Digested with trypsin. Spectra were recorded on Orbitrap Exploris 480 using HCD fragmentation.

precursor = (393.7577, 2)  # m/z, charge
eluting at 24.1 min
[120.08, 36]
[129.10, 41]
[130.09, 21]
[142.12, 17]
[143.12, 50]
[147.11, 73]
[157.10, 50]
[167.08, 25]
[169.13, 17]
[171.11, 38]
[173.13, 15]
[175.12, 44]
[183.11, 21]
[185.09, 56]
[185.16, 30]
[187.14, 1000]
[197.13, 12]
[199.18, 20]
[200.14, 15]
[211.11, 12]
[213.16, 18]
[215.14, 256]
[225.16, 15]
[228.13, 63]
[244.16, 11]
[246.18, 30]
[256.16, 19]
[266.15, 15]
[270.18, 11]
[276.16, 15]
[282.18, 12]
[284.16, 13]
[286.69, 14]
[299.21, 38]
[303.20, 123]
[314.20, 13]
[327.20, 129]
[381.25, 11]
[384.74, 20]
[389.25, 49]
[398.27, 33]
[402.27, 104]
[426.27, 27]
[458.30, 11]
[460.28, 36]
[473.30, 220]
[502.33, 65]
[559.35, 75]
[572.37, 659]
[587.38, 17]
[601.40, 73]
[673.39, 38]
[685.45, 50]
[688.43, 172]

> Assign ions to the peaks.
187.14: a2
572.37: y6
215.14: b2
473.30: y5
327.20: VAVG internal
303.20: y3
402.27: y4
147.11: y1
228.13: AVG internal
685.45: y7
143.12: VA-28 internal
157.10: VG internal
129.10: y1-18
171.11: VA internal
185.16: LV-28 internal
246.18: y2
130.09: y1-17
256.16: VGV internal
213.16: LV internal
286.69: y6^2+
314.20: b3
197.13: b2-18
270.18: VAV internal

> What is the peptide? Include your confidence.
#1 TLVAVGVK (near certain, 99%)

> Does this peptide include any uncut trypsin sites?
The peptide contains none.